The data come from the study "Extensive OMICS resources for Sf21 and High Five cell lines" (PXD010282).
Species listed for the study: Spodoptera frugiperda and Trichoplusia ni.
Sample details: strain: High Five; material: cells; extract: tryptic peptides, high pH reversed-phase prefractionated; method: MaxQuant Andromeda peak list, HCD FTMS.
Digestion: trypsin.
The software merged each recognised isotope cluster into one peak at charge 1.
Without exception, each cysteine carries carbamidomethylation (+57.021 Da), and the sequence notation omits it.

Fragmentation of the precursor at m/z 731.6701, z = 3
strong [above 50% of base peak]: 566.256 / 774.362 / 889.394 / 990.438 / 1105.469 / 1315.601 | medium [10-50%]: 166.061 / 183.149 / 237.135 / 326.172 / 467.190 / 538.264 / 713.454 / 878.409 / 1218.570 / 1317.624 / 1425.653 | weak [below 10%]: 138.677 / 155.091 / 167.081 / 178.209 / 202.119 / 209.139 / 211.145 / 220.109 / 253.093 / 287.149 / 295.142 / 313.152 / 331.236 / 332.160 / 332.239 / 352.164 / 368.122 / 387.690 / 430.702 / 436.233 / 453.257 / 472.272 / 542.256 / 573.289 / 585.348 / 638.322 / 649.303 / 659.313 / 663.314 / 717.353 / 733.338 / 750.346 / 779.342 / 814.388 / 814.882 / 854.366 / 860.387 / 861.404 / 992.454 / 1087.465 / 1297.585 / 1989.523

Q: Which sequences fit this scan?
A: VHDDVPSQPLDTN[Deamidated]GGSHNFR (prob. 99%)

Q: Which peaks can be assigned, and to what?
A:
* 183.149 = int. PL-CO
* 209.139 = a2
* 211.145 = int. PL
* 237.135 = b2
* 253.093 = int. HD
* 287.149 = y4^2
* 295.142 = int. PSQ-H2O
* 313.152 = int. PSQ
* 326.172 = int. PLD
* 332.160 = b6^2
* 352.164 = b3
* 368.122 = int. HDD
* 387.690 = y7^2
* 430.702 = b8-H2O^2
* 436.233 = y3
* 467.190 = b4
* 538.264 = a5
* 566.256 = b5
* 573.289 = y4
* 638.322 = int. PSQPLD
* 649.303 = y12-H2O^2
* 663.314 = b6
* 717.353 = y6
* 750.346 = b7
* 774.362 = y7
* 814.388 = y15^2
* 860.387 = b8-H2O
* 878.409 = b8
* 889.394 = y8
* 990.438 = y9
* 1087.465 = y10-H2O
* 1105.469 = y10
* 1218.570 = y11
* 1297.585 = y12-H2O
* 1315.601 = y12
* 1425.653 = y13-H2O